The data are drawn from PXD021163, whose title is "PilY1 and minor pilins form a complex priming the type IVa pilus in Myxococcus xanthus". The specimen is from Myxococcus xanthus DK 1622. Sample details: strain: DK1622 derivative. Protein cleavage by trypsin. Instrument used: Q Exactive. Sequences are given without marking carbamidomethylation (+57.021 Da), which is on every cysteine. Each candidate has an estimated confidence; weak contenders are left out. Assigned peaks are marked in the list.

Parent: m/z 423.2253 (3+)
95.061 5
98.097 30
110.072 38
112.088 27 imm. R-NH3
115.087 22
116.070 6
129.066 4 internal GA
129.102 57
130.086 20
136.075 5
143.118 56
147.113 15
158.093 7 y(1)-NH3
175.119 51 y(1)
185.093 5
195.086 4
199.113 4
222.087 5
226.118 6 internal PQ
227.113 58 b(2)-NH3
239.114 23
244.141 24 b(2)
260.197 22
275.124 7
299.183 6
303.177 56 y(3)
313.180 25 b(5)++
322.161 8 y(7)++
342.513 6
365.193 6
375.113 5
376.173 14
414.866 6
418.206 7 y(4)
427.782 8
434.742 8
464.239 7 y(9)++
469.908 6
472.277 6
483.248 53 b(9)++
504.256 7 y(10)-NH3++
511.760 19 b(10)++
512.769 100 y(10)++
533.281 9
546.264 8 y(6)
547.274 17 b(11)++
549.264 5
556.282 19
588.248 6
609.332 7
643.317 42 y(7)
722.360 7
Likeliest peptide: SRPQRPGADGAR
How sure: high
Chemical formula: C50H86N22O17
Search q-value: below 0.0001
Protein match: non-specific serine/threonine protein kinase (MXAN_3099, Q1D7S1)
Protein positions: 468-479
Protein's organism: Myxococcus xanthus
Measured neutral mass: 1266.654 Da
Order not fixed by the main ion series: S1-R2, Q4-R5, G7-A8